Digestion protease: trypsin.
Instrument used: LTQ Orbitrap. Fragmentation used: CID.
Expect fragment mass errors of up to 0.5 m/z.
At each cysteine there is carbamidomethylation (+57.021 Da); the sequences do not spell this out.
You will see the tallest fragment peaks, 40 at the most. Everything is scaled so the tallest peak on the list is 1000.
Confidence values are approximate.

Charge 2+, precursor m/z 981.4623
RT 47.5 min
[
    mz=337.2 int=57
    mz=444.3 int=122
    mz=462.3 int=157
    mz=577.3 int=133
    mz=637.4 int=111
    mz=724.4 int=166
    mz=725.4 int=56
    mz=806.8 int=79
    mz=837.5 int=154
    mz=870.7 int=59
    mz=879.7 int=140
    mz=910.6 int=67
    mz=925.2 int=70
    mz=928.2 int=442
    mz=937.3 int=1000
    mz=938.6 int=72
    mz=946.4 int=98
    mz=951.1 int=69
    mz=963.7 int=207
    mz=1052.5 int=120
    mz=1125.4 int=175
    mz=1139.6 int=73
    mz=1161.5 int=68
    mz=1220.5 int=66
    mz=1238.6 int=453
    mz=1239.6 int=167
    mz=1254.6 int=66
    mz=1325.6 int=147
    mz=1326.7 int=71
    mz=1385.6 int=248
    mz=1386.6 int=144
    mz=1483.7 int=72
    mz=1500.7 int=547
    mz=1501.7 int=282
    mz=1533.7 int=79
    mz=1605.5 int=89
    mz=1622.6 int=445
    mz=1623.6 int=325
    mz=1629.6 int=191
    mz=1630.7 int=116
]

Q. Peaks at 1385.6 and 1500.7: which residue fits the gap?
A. Delta = 115.1; match: aspartate (D) (residue mass 115.0).

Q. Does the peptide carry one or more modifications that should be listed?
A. Negative.

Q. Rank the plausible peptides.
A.
1) GGPKPAEAETNSVFDEKDA, 99%

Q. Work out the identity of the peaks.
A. 444.3 [y4-H2O] | 462.3 [y4] | 577.3 [y5] | 637.4 [b7] | 724.4 [y6] | 725.4 [y6 iso1] | 837.5 [b9] | 879.7 [b17²⁺] | 937.3 [b18²⁺] | 938.6 [b10] | 1052.5 [b11] | 1125.4 [y10] | 1139.6 [b12] | 1220.5 [b13-H2O] | 1238.6 [b13] | 1239.6 [b13 iso1] | 1254.6 [y11] | 1325.6 [y12] | 1326.7 [y12 iso1] | 1385.6 [b14] | 1386.6 [b14 iso1] | 1483.7 [b15-NH3] | 1500.7 [b15] | 1501.7 [b15 iso1] | 1622.6 [y15] | 1623.6 [y15 iso1] | 1629.6 [b16] | 1630.7 [b16 iso1]

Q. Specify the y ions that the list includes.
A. y4, y5, y6, y10, y11, y12 and y15.

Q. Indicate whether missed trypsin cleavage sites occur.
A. Missed sites: 1, after K17.

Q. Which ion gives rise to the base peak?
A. mz=937.3; ion=b18²⁺; description=the first 18 residues (GGPKPAEAETNSVFDEKD), charge 2+